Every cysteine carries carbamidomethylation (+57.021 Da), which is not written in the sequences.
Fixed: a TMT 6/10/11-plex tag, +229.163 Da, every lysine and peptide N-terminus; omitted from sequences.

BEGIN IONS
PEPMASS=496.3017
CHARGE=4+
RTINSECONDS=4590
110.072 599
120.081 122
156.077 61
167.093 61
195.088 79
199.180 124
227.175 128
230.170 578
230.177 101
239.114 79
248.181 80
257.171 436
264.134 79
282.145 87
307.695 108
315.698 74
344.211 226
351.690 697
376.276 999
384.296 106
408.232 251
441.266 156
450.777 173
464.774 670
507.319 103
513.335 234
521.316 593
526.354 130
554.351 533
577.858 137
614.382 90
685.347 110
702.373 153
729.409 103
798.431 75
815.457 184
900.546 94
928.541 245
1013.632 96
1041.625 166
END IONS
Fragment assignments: {"376.276": "y1", "513.335": "y2", "257.171": "y2++", "614.382": "y3", "307.695": "y3++", "729.409": "y4", "702.373": "b4", "351.690": "b4++", "815.457": "b5", "408.232": "b5++", "928.541": "b6", "464.774": "b6++", "1041.625": "b7", "521.316": "b7++", "577.858": "b8++", "685.347": "b4-NH3", "798.431": "b5-NH3", "900.546": "a6", "1013.632": "a7", "199.180": "int LL-CO", "227.175": "int LL", "239.114": "int TH", "110.072": "immonium H", "230.170": "tag ion"}
First choice: RNSDLLLLVDTHK
How sure: 98%
Elemental formula: C82[13C]8H154N22[15N]2O25 | Intensity explained: 76% | Backbone bonds with an ion: 9 of 12 | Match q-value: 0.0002 | Protein match: Protein GOLM2 (GOLM2, Q6P4E1) | Taxon: Homo sapiens | Neutral mass: 1981.178 Da

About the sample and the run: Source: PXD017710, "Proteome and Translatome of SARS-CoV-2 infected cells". The sample analysed here came from Homo sapiens. Conditions of this sample: run type: fraction series; material: cells; fraction: 5. Digestion protease: trypsin. Peptides were fragmented with HCD and the spectra were recorded on Q Exactive HF.